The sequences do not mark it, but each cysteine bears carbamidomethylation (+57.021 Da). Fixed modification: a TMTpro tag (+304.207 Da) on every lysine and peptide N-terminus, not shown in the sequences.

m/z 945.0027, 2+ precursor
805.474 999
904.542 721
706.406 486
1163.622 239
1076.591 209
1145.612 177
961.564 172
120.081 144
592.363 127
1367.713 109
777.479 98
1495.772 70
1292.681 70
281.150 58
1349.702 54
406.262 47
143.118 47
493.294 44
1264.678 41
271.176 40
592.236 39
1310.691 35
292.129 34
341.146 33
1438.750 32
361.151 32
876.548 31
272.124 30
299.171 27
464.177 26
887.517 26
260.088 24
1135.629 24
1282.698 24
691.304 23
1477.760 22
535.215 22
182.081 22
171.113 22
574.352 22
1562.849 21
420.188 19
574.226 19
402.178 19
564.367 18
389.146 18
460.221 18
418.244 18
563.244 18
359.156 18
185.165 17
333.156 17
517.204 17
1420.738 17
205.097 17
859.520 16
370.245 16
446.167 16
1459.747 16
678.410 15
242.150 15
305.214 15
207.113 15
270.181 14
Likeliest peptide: TSVNVVGDSFGAGIVY
Certainty: high
Modified residues: only the fixed ones
Precursor error: +0.3 ppm
Backbone bonds with an ion: 15 of 15
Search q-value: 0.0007
Annotation: 182.08 [y1], 281.15 [y2], 406.26 [b1], 493.29 [b2], 592.36 [b3], 706.41 [b4], 805.47 [b5], 904.54 [b6], 961.56 [b7], 1076.59 [b8], 1163.62 [b9], 1310.69 [b10], 1367.71 [b11], 1438.75 [b12], 1495.77 [b13], 574.35 [b3-18], 887.52 [b6-17], 1145.61 [b9-18], 1292.68 [b10-18], 1349.70 [b11-18], 1420.74 [b12-18], 1477.76 [b13-18], 564.37 [a3], 678.41 [a4], 777.48 [a5], 876.55 [a6], 1135.63 [a9], 1282.70 [a10], 143.12 [int(GI-28)], 171.11 [int(GI)], 205.10 [int(FG)], 242.15 [int(AGI)], 260.09 [int(GDS)], 270.18 [int(GIV)], 272.12 [int(VGD)], 292.13 [int(SFG)], 299.17 [int(GAGI)], 333.16 [int(FGAG)], 359.16 [int(VGDS)], 120.08 [immonium F], 305.21 [tag ion]

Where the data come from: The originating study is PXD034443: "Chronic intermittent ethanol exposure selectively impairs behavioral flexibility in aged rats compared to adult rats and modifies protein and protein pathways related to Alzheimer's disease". The biological material was derived from Rattus norvegicus. Sample details: material: hippocampus; time: aged (70 weeks old at start); tmt mix: ethanol gavage and water gavage rats; fraction: 2. Proteins were digested with trypsin. Measurements were performed with Q Exactive HF as the instrument.